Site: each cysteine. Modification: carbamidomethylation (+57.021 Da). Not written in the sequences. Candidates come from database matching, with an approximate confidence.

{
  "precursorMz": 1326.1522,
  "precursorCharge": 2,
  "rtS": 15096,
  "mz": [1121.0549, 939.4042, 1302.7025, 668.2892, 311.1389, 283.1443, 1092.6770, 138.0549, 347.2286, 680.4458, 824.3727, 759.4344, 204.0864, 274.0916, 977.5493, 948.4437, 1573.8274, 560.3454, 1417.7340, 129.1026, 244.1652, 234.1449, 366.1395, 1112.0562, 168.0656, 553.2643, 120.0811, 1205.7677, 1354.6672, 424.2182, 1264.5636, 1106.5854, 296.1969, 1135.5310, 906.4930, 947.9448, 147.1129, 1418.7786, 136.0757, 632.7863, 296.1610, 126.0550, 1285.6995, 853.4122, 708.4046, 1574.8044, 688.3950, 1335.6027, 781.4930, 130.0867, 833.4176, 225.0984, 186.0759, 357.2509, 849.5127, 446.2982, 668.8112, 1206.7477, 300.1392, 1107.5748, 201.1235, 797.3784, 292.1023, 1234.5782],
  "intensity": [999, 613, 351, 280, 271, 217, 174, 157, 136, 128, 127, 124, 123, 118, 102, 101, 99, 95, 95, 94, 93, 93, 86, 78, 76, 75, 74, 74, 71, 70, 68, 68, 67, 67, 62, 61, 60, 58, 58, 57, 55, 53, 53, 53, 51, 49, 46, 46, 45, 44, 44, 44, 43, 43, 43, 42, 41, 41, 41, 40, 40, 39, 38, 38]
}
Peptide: FYVPPTQEDGVDPVEAFAQNVLSK via the M+1 peak
Match confidence: 90%
Molecular formula: C121H180N28O39; Calculated monoisotopic mass: 2649.2962 Da; Intensity explained: 55%; Bonds covered: 16 of 23; Protein match: FACT complex subunit SSRP1 (SSRP1, Q08945); Organism: Homo sapiens
Peak annotations: {"Imm-F": 120.0811, "y1-18": 129.1026, "y1-17": 130.0867, "Imm-Y": 136.0757, "y1": 147.1129, "int LS": 201.1235, "y2": 234.1449, "a2": 283.1443, "int PPT": 296.1610, "b2": 311.1389, "y3": 347.2286, "int PPTQ": 424.2182, "y4": 446.2982, "int PPTQE": 553.2643, "y5": 560.3454, "int PPTQED": 668.2892, "y6": 688.3950, "y7": 759.4344, "b7": 833.4176, "y8": 906.4930, "y9": 977.5493, "y10": 1106.5854, "y21-18^2": 1112.0562, "y21^2": 1121.0549, "y12": 1302.7025, "y13": 1417.7340, "y15": 1573.8274}

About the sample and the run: Sample organism: Homo sapiens. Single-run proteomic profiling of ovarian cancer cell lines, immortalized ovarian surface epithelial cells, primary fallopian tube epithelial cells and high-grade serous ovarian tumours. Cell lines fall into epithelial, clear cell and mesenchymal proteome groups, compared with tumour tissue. Sample conditions: material: cell line; strain: PEO1. Peptides were produced with trypsin as the protease. Fragmentation type: HCD.